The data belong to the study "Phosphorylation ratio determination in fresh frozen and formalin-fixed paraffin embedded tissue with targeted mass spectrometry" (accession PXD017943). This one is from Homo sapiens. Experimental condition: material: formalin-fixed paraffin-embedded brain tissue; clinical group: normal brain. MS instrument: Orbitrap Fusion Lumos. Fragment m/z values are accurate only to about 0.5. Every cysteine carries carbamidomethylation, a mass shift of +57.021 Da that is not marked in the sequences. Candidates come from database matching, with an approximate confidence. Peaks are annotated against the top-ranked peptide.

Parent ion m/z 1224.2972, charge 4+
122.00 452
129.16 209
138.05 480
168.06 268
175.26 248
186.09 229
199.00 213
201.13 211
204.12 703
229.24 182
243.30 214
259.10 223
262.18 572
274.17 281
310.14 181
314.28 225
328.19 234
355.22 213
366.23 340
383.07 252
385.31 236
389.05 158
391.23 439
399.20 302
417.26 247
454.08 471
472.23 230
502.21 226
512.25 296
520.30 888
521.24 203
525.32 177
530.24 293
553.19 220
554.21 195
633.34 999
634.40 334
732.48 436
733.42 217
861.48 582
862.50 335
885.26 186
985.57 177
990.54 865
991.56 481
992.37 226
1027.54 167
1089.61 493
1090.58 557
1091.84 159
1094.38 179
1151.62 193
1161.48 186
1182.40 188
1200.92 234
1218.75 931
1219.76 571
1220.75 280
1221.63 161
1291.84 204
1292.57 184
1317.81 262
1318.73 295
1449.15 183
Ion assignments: -
Ranking: unidentified
Observed mass: 4893.160 Da